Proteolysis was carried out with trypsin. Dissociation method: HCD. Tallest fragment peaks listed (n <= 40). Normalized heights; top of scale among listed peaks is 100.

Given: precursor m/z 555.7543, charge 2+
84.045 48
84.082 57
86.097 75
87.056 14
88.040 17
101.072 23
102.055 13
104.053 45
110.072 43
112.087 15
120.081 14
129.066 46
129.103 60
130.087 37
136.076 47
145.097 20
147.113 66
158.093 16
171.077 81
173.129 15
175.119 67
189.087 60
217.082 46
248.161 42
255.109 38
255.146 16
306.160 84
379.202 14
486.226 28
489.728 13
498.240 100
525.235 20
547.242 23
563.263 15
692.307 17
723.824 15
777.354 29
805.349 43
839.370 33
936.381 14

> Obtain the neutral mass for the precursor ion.
The m/z less the proton mass (1.00728), all multiplied by 2, is 1109.494 Da.

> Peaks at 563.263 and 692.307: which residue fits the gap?
Peak-to-peak difference 129.044; matches glutamate (E), residue mass 129.043.

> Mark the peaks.
y1 (175.12); y2 (306.16); y4 (563.26); y5 (692.31); y6 (839.37); y7²⁺ (498.24); b6 (805.35); b7 (936.38); y1-NH3 (158.09); y7-NH3²⁺ (489.73); b2-NH3 (255.11); a1 (88.04); a6 (777.35); prec-NH3²⁺ (547.24); imm(E-H2O) (84.05); imm(Q) (101.07); imm(E) (102.06); imm(M) (104.05); imm(R-NH3) (112.09); imm(F) (120.08)

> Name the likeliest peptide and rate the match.
DRFEQEMR [99%]

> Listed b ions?
b6 and b7.